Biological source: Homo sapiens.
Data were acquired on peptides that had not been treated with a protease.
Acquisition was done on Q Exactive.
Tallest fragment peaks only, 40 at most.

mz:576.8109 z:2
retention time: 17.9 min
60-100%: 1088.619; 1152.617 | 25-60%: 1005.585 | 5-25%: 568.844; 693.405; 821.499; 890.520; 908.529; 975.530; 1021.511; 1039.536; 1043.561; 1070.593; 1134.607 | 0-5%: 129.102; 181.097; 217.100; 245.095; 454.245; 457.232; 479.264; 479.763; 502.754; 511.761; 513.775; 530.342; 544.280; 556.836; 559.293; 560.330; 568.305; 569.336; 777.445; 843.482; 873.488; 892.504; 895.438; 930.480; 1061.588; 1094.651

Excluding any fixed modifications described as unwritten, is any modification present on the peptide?
Yes - oxidation on M1.

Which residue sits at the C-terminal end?
Leucine or isoleucine, i.e. L/I.

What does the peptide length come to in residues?
It has 9 residues.

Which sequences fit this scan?
M[+15.9949]PSKYRKNI (99%)

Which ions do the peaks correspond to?
y4 (530.34), y5 (693.41), y6 (821.50), y7 (908.53), y8 (1005.59), b2 (245.10), b7 2+ (454.25), y7-H2O (890.52), b2-CH4SO (181.10), b7-CH4SO (843.48), b8-NH3 2+ (502.75), a2 (217.10), prec-NH3 2+ (568.31), prec (1152.62)

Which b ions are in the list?
b2 and b7.

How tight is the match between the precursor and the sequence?
The error is -4.2 ppm, given a calculated m/z of 576.8133.